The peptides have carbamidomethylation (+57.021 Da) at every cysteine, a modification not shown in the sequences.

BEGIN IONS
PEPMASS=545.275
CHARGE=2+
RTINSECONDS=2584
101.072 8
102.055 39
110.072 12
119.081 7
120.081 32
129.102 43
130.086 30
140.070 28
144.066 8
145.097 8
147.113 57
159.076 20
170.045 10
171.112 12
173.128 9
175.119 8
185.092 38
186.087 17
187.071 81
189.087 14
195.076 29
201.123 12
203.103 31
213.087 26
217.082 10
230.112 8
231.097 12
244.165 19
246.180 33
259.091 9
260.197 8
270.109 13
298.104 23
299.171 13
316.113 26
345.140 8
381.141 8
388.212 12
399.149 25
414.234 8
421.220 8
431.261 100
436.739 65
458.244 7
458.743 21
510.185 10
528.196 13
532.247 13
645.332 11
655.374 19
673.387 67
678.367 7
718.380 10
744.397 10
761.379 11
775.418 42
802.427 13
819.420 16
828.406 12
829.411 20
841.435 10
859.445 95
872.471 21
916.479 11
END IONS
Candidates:
#1 ETGEELGQVK [confident, 99%]
Formula: C45H76N12O19 | Monoisotopic mass: 1088.5350 Da | Intensity explained: 60% | Bonds covered: 6 of 9 | Precursor neutral mass: 1088.535 Da | Order not shown by the fragments: E1-T2, E5-L6, G7-Q8
Ions assigned:
  431.261 y4
  859.445 y8
  187.071 GE internal
  673.387 y6
  147.113 y1
  129.102 y1-H2O
  102.055 a1
  246.180 y2
  203.103 a2
  130.086 y1-NH3
  213.087 b2-H2O
  316.113 GEE internal
  399.149 b4-H2O
  298.104 GEE-H2O internal
  159.076 TG internal
  655.374 y6-H2O
  186.087 GQ internal
  802.427 y7
  299.171 LGQ internal
  528.196 b5-H2O
  270.109 b3-H2O
  171.112 LG internal
  231.097 b2
  841.435 y8-H2O
  259.091 EE internal
  421.220 y8-H2O++
  101.072 imm(Q)
  414.234 y4-NH3

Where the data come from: Digestion protease: trypsin. Fragmentation by HCD.